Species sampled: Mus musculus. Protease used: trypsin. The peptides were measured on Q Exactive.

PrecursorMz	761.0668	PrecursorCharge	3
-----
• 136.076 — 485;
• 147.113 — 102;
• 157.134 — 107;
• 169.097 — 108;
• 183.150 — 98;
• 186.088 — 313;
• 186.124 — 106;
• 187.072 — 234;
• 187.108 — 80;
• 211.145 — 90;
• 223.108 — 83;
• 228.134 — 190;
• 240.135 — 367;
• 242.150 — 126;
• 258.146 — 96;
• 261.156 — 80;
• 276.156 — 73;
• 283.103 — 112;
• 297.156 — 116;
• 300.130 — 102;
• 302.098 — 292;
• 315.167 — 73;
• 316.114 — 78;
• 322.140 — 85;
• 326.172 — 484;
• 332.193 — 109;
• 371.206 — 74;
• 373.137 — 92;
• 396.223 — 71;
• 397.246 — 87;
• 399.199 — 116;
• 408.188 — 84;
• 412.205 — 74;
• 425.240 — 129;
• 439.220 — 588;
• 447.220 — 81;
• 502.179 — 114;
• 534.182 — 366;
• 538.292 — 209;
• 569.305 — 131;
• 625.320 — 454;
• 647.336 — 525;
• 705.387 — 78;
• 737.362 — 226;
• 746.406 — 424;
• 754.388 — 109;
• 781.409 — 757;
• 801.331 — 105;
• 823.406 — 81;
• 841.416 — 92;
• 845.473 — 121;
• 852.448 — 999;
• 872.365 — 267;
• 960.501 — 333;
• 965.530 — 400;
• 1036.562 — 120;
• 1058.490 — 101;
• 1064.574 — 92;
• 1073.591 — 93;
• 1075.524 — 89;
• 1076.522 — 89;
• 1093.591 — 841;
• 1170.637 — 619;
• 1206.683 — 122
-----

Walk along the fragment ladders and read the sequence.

The precursor m/z of 761.0668 at charge 3+ translates to a neutral mass of 2280.179 Da.

y-ion ladder, read starting at the C-terminus, from H2O plus a proton (19.018):
y1 147.113: +128.095 = K
y2 276.156: +129.043 = E
y3 439.220: +163.064 = Y
y4 538.292: +99.072 = V
y5 625.320: +87.028 = S
y(n) 781.409: +156.089 = possibly R, or G + V
y(n) 852.448: +71.039 = A
y(n) 965.530: +113.082 = L/I
y(n) 1036.562: +71.032 = A
y(n) 1093.591: +57.029 = G
y(n) 1206.683: +113.092 = L/I
From: last y ion; to: whole peptide (MH+); difference: 1074.50 = a stretch that the mass alone does not identify

b series, read from the N-terminus, beginning at a proton (1.007):
b2 186.088: +185.081 = possibly A + N, or G + Q
b3 300.130: +114.042 = N
b4 399.199: +99.069 = V
b(n) 754.388: +355.189 = a stretch that the mass alone does not identify
b(n) 841.416: +87.028 = S
b(n) 1075.524: +234.108 = possibly A + Y, or F + S, or H + P

Sequence with mass gaps: <gap 185.081>NV<gap 355.189>S<gap 234.108>LGALA<gap 156.089>SVYEK. L = Leu or Ile.

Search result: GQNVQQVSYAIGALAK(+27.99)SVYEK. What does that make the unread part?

185.081 = GQ (calculated 185.080)
355.189 = QQV (calculated 355.186)
234.108 = YA (calculated 234.100)
156.089 = K(+27.99) (calculated 156.090)
Whole peptide: calculated 2280.175 Da, measured 2280.179.

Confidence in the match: good
Peaks accounted for:
* 136.08 = immonium Y
* 147.11 = y1
* 169.10 = VS-H2O internal
* 186.09 = b2
* 187.11 = VS internal
* 228.13 = VQ internal
* 242.15 = AIG internal
* 258.15 = y2-H2O
* 276.16 = y2
* 283.10 = b3-NH3
* 297.16 = QVS-H2O internal
* 300.13 = b3
* 315.17 = QVS internal
* 322.14 = SYA internal
* 371.21 = a4
* 399.20 = b4
* 439.22 = y3
* 538.29 = y4
* 625.32 = y5
* 737.36 = b7-NH3
* 754.39 = b7
* 781.41 = y6
* 823.41 = b8-H2O
* 841.42 = b8
* 852.45 = y7
* 965.53 = y8
* 1036.56 = y9
* 1058.49 = b10-NH3
* 1075.52 = b10
* 1076.52 = b10 M+1
* 1093.59 = y10
* 1206.68 = y11